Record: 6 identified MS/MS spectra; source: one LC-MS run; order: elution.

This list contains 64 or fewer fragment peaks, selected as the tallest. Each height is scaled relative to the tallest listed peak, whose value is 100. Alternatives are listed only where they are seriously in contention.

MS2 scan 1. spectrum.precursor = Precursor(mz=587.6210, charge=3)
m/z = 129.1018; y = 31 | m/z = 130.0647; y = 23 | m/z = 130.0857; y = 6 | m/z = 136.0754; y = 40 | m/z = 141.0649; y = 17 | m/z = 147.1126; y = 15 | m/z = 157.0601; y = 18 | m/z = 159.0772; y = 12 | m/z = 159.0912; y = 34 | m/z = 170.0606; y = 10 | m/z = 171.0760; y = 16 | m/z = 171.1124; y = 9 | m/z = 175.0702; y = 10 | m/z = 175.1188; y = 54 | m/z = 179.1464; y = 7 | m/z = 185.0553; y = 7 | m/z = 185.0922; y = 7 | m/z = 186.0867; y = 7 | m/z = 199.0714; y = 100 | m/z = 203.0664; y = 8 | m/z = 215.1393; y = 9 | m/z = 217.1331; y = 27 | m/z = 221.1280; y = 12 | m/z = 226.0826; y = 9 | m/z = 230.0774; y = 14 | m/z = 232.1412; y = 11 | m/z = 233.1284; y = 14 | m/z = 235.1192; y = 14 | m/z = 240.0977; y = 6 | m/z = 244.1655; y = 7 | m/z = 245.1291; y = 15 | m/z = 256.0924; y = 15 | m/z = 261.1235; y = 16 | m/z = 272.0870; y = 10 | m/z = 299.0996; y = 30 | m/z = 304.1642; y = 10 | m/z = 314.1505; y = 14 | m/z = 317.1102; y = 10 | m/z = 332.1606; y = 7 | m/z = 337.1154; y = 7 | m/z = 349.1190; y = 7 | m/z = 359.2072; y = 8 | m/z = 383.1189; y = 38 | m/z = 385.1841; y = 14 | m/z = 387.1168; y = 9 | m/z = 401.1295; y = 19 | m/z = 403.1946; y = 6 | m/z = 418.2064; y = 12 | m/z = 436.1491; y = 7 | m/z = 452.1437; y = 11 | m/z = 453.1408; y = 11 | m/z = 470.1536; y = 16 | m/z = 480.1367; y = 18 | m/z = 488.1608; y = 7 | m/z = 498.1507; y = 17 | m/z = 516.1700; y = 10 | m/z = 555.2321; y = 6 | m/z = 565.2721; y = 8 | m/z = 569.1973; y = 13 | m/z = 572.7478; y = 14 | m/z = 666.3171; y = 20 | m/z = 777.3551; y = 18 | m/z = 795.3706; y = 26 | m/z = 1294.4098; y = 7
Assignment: VGTFTSPYIETFNER 90%
Chemical formula: C80H117N19O26
Mass error: -0.3 ppm
Intensity explained: 22%
Organism: Priestia megaterium
Fragment annotation: 129.1018 (a2), 136.0754 (imm(Y)), 175.1188 (y1), 304.1642 (y2), 418.2064 (y3), 565.2721 (y4), 666.3171 (y5), 777.3551 (y6-H2O), 795.3706 (y6)

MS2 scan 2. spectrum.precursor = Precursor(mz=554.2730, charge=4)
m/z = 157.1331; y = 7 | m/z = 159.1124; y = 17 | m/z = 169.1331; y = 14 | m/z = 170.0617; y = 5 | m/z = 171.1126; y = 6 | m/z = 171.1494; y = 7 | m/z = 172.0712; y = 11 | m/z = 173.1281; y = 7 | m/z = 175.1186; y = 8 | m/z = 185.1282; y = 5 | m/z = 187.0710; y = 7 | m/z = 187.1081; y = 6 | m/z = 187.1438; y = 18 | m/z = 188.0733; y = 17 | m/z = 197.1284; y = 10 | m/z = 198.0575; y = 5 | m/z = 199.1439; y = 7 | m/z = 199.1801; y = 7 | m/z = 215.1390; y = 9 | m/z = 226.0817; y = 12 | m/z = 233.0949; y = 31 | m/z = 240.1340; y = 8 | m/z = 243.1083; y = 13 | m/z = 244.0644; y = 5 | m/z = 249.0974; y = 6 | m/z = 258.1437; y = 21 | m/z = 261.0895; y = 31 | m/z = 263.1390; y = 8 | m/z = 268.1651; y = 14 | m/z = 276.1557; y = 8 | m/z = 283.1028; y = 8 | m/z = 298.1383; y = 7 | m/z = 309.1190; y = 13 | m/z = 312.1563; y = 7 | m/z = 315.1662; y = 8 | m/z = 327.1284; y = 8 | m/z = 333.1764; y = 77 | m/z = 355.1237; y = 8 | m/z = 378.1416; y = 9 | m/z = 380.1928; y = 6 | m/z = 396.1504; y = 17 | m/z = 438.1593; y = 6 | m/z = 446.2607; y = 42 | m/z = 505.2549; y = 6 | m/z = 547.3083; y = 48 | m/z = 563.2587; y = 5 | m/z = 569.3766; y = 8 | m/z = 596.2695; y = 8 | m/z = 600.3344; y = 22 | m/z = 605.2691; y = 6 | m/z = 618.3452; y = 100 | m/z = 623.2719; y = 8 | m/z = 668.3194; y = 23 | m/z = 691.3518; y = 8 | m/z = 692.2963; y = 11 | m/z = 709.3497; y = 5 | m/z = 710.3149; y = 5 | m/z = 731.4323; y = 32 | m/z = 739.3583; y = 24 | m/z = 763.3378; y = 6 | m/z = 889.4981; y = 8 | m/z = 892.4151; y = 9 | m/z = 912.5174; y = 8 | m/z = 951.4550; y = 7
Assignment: MENGATVEEHINSAIATIGEK 90%
Chemical formula: C92H152N26O35S
Mass error: -0.2 ppm
Intensity explained: 61%
Organism: Priestia megaterium
Fragment annotation: 157.1331 (int AI-CO), 171.1126 (int IG), 172.0712 (int NG), 185.1282 (int AI), 187.0710 (int GE), 187.1438 (int TI-CO), 197.1284 (int TI-H2O), 215.1390 (int TI), 233.0949 (a2), 243.1083 (int NGA), 258.1437 (y2-H2O), 261.0895 (b2), 276.1557 (y2), 315.1662 (y3-H2O), 333.1764 (y3), 378.1416 (int EEH-H2O), 380.1928 (int EHI), 396.1504 (int EEH), 446.2607 (y4), 547.3083 (y5), 600.3344 (y6-H2O), 618.3452 (y6), 731.4323 (y7), 889.4981 (y9)

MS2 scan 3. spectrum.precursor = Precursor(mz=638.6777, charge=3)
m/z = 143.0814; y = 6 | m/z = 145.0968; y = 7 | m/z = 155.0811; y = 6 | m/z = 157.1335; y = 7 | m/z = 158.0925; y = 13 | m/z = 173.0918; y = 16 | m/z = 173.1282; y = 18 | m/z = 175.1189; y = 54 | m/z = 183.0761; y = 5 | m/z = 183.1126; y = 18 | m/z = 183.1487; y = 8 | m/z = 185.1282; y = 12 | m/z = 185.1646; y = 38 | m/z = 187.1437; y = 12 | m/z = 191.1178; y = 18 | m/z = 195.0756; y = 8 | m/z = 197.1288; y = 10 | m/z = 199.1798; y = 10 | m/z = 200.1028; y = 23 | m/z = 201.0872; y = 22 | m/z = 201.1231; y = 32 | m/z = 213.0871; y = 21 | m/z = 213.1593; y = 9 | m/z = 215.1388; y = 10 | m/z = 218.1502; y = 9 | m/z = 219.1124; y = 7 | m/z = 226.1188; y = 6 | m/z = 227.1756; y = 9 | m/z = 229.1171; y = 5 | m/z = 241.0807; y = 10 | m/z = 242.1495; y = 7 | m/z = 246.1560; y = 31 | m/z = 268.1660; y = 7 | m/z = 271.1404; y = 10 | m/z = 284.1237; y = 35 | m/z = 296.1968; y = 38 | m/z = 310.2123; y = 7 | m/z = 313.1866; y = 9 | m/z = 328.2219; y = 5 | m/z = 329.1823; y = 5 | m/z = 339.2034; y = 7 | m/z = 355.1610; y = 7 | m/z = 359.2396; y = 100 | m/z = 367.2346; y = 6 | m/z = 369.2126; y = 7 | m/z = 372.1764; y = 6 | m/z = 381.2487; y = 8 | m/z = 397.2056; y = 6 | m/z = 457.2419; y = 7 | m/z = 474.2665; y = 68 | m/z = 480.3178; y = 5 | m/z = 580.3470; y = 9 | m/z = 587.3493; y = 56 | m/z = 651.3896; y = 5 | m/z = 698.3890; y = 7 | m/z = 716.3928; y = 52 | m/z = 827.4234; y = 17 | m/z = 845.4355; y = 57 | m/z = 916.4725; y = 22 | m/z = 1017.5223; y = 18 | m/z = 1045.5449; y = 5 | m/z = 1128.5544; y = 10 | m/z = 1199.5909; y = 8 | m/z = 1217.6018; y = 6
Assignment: VTILAQAAETAEEIDIAR 99%
Chemical formula: C82H140N22O30
Mass error: +0.4 ppm
Intensity explained: 77%
Organism: Priestia megaterium
Fragment annotation: 143.0814 (int AA), 145.0968 (int TA-CO), 155.0811 (int TA-H2O), 157.1335 (int LA-CO), 158.0925 (y1-NH3), 173.0918 (int TA), 173.1282 (a2), 175.1189 (y1), 183.0761 (int AE-H2O), 183.1126 (b2-H2O), 185.1282 (int LA), 187.1437 (int TI-CO), 197.1288 (int TI-H2O), 199.1798 (int IL-CO), 200.1028 (int AQ), 201.0872 (int AE), 201.1231 (b2), 215.1388 (int TI), 227.1756 (int IL), 229.1171 (int ID), 246.1560 (y2), 271.1404 (int AQA), 296.1968 (b3-H2O), 310.2123 (int TIL-H2O), 313.1866 (int LAQ), 328.2219 (int TIL), 359.2396 (y3), 372.1764 (int EEI), 457.2419 (y4-NH3), 474.2665 (y4), 480.3178 (b5-H2O), 587.3493 (y5), 698.3890 (y6-H2O), 716.3928 (y6), 827.4234 (y7-H2O), 845.4355 (y7), 916.4725 (y8), 1017.5223 (y9), 1128.5544 (y10-H2O), 1199.5909 (y11-H2O), 1217.6018 (y11)

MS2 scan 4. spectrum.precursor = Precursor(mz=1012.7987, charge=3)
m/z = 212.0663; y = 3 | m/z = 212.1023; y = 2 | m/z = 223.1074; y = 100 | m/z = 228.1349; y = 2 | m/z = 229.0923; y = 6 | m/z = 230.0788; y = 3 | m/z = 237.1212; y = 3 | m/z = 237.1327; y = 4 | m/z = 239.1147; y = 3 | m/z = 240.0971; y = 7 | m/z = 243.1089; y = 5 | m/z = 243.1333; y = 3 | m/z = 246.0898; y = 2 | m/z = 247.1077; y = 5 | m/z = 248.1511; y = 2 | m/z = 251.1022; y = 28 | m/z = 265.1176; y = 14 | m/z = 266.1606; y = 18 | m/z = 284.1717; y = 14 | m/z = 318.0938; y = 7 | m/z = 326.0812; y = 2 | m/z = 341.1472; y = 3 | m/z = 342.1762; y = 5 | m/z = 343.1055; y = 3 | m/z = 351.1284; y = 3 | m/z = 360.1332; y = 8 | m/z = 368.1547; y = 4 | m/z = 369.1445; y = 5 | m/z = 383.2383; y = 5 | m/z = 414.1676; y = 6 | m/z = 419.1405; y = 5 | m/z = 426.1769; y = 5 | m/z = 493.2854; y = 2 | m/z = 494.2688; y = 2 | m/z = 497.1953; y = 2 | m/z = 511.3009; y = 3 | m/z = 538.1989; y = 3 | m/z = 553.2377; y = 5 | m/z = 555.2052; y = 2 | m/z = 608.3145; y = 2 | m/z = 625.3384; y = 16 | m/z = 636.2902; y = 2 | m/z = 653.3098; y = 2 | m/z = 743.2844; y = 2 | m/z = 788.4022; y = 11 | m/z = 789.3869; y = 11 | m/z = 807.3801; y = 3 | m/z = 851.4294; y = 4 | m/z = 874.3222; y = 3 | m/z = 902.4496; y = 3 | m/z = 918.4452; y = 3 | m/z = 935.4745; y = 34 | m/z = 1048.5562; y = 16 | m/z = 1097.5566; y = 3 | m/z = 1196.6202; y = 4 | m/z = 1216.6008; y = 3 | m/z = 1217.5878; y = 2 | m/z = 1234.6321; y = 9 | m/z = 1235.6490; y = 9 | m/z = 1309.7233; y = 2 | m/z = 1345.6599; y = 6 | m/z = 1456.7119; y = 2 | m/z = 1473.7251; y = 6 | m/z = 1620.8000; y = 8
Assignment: SYYTSDDINNMIEQQWLFYNQVHK 90%
Chemical formula: C137H194N34O43S
Mass error: -0.6 ppm
Intensity explained: 76%
Organism: Priestia megaterium
Fragment annotation: 223.1074 (a2), 228.1349 (int IN), 229.0923 (int NN), 237.1212 (int YT-CO), 237.1327 (int VH), 243.1089 (int NQ), 243.1333 (int IE), 246.0898 (int NM), 247.1077 (int YT-H2O), 251.1022 (b2), 265.1176 (int YT), 266.1606 (y2-H2O), 284.1717 (y2), 318.0938 (int SDD), 342.1762 (int INN), 360.1332 (int NNM), 383.2383 (y3), 414.1676 (b3), 419.1405 (int TSDD), 493.2854 (y4-H2O), 494.2688 (y4-NH3), 497.1953 (b4-H2O), 511.3009 (y4), 553.2377 (int FYNQ), 608.3145 (y5-NH3), 625.3384 (y5), 788.4022 (y6), 918.4452 (y7-NH3), 935.4745 (y7), 1048.5562 (y8), 1234.6321 (y9), 1345.6599 (y10-NH3), 1473.7251 (y11-NH3)

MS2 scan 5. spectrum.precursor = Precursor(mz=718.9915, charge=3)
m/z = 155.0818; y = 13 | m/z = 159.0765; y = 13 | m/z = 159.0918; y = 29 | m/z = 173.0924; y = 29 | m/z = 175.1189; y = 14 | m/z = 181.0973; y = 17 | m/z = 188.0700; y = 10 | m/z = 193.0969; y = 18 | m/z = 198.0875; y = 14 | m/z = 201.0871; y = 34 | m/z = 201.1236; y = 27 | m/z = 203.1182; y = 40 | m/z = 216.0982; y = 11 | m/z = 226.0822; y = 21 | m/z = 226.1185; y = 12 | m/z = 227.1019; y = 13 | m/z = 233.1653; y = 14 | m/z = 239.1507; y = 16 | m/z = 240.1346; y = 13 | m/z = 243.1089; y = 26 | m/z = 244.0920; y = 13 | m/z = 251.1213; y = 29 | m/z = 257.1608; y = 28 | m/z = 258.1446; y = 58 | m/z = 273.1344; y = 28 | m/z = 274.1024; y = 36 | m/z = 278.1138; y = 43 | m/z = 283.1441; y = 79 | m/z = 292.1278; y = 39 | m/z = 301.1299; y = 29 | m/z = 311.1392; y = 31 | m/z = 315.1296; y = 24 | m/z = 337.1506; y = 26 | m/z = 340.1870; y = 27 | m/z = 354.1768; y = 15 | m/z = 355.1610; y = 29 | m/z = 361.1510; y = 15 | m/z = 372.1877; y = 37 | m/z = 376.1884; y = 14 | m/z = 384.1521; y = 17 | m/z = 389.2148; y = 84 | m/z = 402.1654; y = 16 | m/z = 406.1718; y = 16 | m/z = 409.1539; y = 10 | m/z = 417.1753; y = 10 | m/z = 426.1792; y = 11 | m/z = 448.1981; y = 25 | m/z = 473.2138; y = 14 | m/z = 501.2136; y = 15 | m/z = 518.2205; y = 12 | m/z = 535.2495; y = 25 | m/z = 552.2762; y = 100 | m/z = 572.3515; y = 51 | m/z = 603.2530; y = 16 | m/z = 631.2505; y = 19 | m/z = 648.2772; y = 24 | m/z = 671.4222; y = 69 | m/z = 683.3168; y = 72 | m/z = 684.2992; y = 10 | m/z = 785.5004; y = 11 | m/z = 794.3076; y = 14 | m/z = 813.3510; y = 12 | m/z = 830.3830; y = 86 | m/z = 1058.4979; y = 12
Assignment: AENWFYQSADIFMYNQK 99%
Chemical formula: C100H135N23O29S
Mass error: +0.5 ppm
Intensity explained: 46%
Organism: Priestia megaterium
Fragment annotation: 159.0918 (imm(W)), 173.0924 (a2), 201.0871 (b2), 257.1608 (y2-H2O), 258.1446 (y2-NH3), 274.1024 (int SAD), 315.1296 (b3), 372.1877 (y3-NH3), 376.1884 (int DIF), 389.2148 (y3), 406.1718 (int YNQ), 409.1539 (int MYN), 448.1981 (int NWF), 473.2138 (a4), 501.2136 (b4), 535.2495 (y4-NH3), 552.2762 (y4), 631.2505 (b5-NH3), 648.2772 (b5), 683.3168 (y5), 794.3076 (b6-NH3), 830.3830 (y6), 1058.4979 (y8)

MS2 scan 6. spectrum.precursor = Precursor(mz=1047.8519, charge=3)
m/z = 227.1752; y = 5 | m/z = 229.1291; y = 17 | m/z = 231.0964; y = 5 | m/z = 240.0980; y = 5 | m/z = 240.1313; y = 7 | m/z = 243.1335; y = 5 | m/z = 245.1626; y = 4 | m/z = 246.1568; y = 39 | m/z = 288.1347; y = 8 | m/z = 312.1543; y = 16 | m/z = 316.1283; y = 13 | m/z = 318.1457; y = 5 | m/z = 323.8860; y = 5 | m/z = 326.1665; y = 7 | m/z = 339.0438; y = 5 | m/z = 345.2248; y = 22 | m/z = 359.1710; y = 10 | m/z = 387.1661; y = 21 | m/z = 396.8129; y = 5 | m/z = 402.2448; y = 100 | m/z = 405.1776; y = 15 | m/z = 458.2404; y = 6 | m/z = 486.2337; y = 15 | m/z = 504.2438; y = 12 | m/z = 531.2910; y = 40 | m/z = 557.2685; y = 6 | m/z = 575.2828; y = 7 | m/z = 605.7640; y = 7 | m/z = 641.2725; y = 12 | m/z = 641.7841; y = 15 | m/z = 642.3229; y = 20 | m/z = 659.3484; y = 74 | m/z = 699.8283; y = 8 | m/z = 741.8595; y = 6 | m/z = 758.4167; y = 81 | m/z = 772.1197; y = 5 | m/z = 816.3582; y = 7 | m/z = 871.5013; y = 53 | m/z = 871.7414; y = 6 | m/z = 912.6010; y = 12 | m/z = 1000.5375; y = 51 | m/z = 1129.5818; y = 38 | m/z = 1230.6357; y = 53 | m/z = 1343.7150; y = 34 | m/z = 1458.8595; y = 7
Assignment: EGFAVASNGMYTAVLDTALTEELVQEGVAR 90%
Chemical formula: C136H217N35O48S
Mass error: +0.1 ppm
Intensity explained: 82%
Organism: Priestia megaterium
Fragment annotation: 229.1291 (y2-NH3), 231.0964 (int TE), 243.1335 (int EL), 246.1568 (y2), 316.1283 (b3-H2O), 345.2248 (y3), 387.1661 (b4-H2O), 402.2448 (y4), 405.1776 (b4), 486.2337 (b5-H2O), 504.2438 (b5), 531.2910 (y5), 557.2685 (b6-H2O), 575.2828 (b6), 642.3229 (y6-NH3), 659.3484 (y6), 758.4167 (y7), 816.3582 (b9-NH3), 871.5013 (y8), 1000.5375 (y9), 1129.5818 (y10), 1230.6357 (y11), 1343.7150 (y12)

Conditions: Biological source: Priestia megaterium NBRC 15308 = ATCC 14581. Sample conditions: strain: NBRC 15308 (ATCC 14581). Cleavage enzyme: trypsin. The spectra were recorded on Q Exactive.